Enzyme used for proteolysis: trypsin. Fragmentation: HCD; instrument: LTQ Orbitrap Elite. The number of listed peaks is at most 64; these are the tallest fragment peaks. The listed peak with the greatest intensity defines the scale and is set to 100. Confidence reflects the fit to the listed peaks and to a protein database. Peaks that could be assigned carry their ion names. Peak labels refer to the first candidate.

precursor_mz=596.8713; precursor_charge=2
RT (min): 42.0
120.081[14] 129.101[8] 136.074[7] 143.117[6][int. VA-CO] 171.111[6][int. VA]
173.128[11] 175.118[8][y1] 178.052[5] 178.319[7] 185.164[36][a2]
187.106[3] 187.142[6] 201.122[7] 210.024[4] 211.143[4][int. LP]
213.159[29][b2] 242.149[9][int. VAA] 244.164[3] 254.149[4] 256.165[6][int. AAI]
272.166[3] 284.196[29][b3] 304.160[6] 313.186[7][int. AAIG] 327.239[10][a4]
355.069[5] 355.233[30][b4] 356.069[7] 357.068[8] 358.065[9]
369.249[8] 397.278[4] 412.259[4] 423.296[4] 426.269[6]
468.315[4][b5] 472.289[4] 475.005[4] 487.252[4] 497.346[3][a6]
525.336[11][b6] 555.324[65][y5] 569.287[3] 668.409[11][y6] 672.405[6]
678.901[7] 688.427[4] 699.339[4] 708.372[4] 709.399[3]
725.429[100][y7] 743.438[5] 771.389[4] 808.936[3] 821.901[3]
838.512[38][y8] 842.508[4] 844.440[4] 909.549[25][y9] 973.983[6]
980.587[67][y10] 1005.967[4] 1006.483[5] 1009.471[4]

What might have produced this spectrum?
LVAAIGLPSPVR - very strong, 99%

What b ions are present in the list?
b2, b3, b4, b5 and b6.

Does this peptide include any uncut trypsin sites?
No missed cleavages.